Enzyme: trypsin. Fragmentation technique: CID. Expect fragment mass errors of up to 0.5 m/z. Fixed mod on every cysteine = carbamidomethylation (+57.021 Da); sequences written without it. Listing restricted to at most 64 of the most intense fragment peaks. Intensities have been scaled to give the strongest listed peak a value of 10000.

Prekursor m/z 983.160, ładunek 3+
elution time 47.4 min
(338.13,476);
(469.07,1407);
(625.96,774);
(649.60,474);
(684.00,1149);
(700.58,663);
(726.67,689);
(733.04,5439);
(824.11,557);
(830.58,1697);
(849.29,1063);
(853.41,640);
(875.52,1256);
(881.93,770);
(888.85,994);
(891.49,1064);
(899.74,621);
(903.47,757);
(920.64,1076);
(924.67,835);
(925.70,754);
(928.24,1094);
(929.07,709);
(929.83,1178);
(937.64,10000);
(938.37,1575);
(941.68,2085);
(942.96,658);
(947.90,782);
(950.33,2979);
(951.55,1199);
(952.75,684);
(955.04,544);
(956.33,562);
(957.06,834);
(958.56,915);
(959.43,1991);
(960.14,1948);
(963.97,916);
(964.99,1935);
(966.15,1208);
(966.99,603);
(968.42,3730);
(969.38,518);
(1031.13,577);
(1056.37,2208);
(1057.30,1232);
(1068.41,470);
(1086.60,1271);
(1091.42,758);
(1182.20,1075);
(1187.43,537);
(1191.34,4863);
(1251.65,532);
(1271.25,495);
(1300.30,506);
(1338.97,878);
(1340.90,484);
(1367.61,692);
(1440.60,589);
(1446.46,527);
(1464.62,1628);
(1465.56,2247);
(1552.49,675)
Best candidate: RKDS(+79.97)PPLVTPPQSPPSSQPPAMTQAPR
Reliability: likely
Not ruled out: RKDSPPLVT(+79.97)PPQSPPSSQPPAMTQAPR (long shot)
Localization is not certain.
Precursor neutral mass: 2946.458 Da
Peak identities (first sequence): 937.64 is y18 2+; 733.04 is y14 2+; 1191.34 is y23 2+; 968.42 is y9; 941.68 is b18-H3PO4 2+; 830.58 is b15-H2O 2+; 1464.62 is y14; 469.07 is b4-H3PO4; 875.52 is b8-H3PO4; 1182.20 is y23-H2O 2+; 888.85 is y17 2+; 1338.97 is b25 2+; 1367.61 is y13; 853.41 is y8-H2O; 1251.65 is b11-NH3; 969.38 is y9 M+1